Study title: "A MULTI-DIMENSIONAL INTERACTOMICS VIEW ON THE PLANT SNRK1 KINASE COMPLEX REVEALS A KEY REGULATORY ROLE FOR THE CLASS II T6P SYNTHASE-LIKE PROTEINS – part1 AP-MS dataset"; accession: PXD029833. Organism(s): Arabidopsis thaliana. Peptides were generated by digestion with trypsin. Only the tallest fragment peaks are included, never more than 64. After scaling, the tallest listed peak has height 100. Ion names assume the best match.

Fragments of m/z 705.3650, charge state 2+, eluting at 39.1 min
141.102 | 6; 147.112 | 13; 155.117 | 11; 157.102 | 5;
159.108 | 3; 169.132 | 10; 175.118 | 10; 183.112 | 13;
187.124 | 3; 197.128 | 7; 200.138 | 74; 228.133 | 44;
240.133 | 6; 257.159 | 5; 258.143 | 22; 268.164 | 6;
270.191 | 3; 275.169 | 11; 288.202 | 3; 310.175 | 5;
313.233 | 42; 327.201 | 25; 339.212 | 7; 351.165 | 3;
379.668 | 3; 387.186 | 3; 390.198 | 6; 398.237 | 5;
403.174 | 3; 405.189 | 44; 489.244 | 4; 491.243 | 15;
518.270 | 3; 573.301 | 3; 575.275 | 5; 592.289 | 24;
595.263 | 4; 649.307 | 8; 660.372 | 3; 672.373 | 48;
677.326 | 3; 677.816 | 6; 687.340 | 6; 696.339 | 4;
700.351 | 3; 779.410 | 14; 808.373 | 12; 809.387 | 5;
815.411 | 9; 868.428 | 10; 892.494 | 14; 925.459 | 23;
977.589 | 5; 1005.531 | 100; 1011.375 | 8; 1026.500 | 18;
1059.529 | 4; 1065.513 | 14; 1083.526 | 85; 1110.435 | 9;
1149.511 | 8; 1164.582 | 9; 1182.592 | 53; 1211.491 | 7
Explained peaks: {"147.112": "y1", "200.138": "a2", "228.133": "b2", "257.159": "y2-18", "258.143": "y2-17", "275.169": "y2", "310.175": "b3-17", "327.201": "b3", "390.198": "y3", "491.243": "y4", "592.289": "y5", "687.340": "b7-18", "868.428": "y7", "925.459": "y8", "1026.500": "y9", "1065.513": "y10-18", "1083.526": "y10", "1164.582": "y11-18", "1182.592": "y11"}
Suggested sequence: NLVGTGYLTTDQK, almost certain
Chemical formula: C61H100N16O22 | Theoretical neutral mass: 1408.7198 Da | Backbone bonds with an ion: 10 of 12 | Residues the ladder does not order: N1-L2, Y7-L8